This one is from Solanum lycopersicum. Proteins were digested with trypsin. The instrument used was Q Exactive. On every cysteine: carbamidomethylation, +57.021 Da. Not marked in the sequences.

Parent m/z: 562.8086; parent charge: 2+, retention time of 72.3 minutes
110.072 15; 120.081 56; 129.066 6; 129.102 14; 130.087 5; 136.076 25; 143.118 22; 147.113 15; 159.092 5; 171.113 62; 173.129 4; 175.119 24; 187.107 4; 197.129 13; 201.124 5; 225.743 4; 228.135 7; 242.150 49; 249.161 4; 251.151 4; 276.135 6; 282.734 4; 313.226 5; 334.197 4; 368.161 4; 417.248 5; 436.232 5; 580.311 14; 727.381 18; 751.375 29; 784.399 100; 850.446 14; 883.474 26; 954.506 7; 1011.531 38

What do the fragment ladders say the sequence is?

Converting the precursor at m/z 562.8086 (2+) to neutral mass gives 1123.603 Da.

Series: y; read from: C-terminus; start: water plus a proton (19.018):
y1 175.119: +156.101 = R
y3 417.248: +242.129 = perhaps E + L/I, or K + N (order unknown)
y4 580.311: +163.063 = Y
y5 727.381: +147.070 = F
y6 784.399: +57.018 = G
y7 883.474: +99.075 = V
y8 954.506: +71.032 = A
y9 1011.531: +57.025 = G
From the last y ion to the whole peptide (MH+): 113.08 = L/I

b series, read from the N-terminus, starting from a proton (1.007):
b2 171.113: +170.106 = perhaps A + V, or G + L/I (order unknown)
b3 242.150: +71.037 = A

Putting the steps together: LGAVGFY<gap 242.129>R. This is not a full sequence. Each L may be isoleucine.

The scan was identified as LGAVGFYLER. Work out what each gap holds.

LE accounts for the 242.129 gap (calc. 242.127).
The peptide's calculated mass is 1123.603 Da.

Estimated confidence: near certain
Fragment ions:
- 175.119: y1
- 417.248: y3
- 580.311: y4
- 727.381: y5
- 784.399: y6
- 883.474: y7
- 954.506: y8
- 1011.531: y9
- 171.113: b2
- 242.150: b3
- 143.118: a2
- 129.066: internal GA
- 228.135: internal GAV
- 368.161: internal GFY
- 120.081: imm. F
- 136.076: imm. Y